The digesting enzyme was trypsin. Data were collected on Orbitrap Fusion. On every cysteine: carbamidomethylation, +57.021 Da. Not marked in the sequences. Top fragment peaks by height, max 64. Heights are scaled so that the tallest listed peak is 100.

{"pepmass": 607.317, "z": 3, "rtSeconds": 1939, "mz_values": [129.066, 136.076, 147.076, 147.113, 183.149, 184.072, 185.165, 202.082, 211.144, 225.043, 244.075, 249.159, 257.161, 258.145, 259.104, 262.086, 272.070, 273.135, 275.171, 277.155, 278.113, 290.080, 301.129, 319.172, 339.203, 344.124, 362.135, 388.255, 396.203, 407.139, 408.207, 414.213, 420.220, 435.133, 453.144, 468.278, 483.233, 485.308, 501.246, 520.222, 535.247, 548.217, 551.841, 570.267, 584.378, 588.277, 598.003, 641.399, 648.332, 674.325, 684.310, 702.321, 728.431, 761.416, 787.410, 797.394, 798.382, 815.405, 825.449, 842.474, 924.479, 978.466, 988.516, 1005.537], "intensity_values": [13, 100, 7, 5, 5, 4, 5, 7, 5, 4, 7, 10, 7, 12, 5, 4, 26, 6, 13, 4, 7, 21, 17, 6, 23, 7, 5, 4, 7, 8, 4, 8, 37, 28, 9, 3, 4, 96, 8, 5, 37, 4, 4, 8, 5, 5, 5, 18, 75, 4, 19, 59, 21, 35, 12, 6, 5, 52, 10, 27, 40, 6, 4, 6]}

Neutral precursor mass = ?
M = (m/z − 1.00728) × 3 = 1818.929 Da.

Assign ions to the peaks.
y1 +K 147.113
y2 +Q 275.171
y3 +L 388.255
y4 +P 485.308
y5 +V 584.378
y6 +G 641.399
y7 +S 728.431
y8 +N 842.474
y9 +Y 1005.537
b2 +HY 301.129
b3 +L 414.213
b4 +S 501.246
b5 +S 588.277
b6 +N 702.321
b7 +L 815.405
b7++ 408.207
b8 +Y 978.466
y2-H2O 257.161
y2-NH3 258.145
y4-NH3 468.278
y8-NH3 825.449
y9-NH3 988.516
b3-H2O 396.203
b4-H2O 483.233
b5-H2O 570.267
b6-H2O 684.310
b7-H2O 797.394
b7-NH3 798.382
a2 273.135
a6 674.325
a7 787.410
internal PL-CO 183.149
internal SN-H2O 184.072
internal SN 202.082
internal PL 211.144
internal YL-CO 249.159
internal NSG 259.104
internal YL 277.155
internal YN 278.113
internal PLQ 339.203
immonium Y 136.076

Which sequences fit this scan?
{"HYLSSNLYNSGVPLQK": "secure"}

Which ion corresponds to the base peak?
The peak at m/z 136.076 is immonium Y: the immonium ion of tyrosine.

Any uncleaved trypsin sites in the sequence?
No, none.

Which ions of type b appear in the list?
b2, b3, b4, b5, b6, b7 and b8.